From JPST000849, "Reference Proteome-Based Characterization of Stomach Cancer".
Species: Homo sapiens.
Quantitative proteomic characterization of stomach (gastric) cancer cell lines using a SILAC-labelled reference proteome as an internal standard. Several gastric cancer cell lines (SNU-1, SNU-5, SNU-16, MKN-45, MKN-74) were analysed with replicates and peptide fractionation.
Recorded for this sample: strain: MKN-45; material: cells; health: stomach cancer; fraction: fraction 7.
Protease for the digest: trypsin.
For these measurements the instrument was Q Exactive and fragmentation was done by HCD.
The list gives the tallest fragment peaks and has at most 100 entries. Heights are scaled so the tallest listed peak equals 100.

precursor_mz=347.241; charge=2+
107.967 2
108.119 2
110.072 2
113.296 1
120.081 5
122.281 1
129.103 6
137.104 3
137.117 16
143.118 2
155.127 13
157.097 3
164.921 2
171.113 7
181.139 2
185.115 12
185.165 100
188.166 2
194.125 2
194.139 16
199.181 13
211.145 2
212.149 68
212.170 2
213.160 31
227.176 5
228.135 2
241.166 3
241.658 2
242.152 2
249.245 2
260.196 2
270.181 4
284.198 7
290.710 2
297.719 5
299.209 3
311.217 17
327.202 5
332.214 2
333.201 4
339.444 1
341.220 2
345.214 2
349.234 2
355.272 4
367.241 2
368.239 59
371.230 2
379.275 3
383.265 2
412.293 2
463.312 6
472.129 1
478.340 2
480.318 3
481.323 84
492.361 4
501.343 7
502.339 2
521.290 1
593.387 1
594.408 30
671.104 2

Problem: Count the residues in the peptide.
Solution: It has 7 residues.

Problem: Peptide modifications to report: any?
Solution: Yes (a heavy SILAC label on K7).

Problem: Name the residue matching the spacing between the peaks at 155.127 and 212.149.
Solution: Taking the difference yields 57.022, in agreement with glycine (G), residue mass 57.021.

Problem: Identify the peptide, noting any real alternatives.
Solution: VLIGVGK[+8.0142]
Match confidence: 99%
Not ruled out: none in contention

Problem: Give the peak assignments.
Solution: int GV-CO (129.103), y1-H2O (137.117), int IG-CO (143.118), y1 (155.127), int GV (157.097), int IG (171.113), a2 (185.165), y2-H2O (194.139), int LI-CO (199.181), y2 (212.149), b2 (213.160), int LI (227.176), y5++ (241.166), int IGV (270.181), int LIG (284.198), y3 (311.217), int IGVG (327.202), a4 (355.272), y4 (368.239), b4 (383.265), y5 (481.323), y6 (594.408)

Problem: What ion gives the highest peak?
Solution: m/z 185.165 is identified as a2, representing the first 2 residues (VL), charge 1+, minus CO.